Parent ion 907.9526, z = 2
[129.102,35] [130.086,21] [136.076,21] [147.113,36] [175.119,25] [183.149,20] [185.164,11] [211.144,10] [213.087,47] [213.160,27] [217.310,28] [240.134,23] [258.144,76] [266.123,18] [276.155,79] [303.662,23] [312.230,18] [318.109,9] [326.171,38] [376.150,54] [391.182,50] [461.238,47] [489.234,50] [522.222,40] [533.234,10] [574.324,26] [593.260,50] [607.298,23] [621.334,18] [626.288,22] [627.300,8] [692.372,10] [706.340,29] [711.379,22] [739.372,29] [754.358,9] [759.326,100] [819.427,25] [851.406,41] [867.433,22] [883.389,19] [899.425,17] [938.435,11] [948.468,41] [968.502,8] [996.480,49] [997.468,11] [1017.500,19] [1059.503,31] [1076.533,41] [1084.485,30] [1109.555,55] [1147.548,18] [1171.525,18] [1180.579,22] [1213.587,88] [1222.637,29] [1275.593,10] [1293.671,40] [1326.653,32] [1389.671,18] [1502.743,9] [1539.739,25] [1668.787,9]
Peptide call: LPDYLHQELLAMDEK (near certain)
Elemental formula: C81H127N19O26S; Mass error: -0.8 ppm; Share of listed intensity explained: 71%; Bond coverage: 14 of 14; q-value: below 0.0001; Source protein: Phosphoglucomutase (IGS65_002860, A0AAX1K4R5); Species: Streptococcus mutans; Neutral mass: 1813.891 Da
Peak labels: 129.102 = y1-H2O; 130.086 = y1-NH3; 136.076 = imm(Y); 147.113 = y1; 183.149 = a2; 211.144 = b2; 213.087 = int PD; 258.144 = y2-H2O; 266.123 = int HQ; 276.155 = y2; 318.109 = int AMD; 326.171 = b3; 376.150 = int PDY; 391.182 = y3; 461.238 = a4; 489.234 = b4; 522.222 = y4; 593.260 = y5; 607.298 = y10^2+; 626.288 = int PDYLH; 706.340 = y6; 711.379 = a6; 739.372 = b6; 819.427 = y7; 851.406 = y14^2+; 867.433 = b7; 948.468 = y8; 996.480 = b8; 1059.503 = y9-NH3; 1076.533 = y9; 1109.555 = b9; 1213.587 = y10; 1222.637 = b10; 1293.671 = b11; 1326.653 = y11; 1539.739 = b13; 1668.787 = b14

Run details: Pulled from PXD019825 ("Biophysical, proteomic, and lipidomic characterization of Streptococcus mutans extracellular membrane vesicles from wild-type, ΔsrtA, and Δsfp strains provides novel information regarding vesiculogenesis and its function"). The sample under study is from Streptococcus mutans serotype C. Sample conditions: material: cytoplasmic membrane; medium: Terleckyj defined medium; genotype: wild type. Protease: trypsin. Acquired on Q Exactive HF.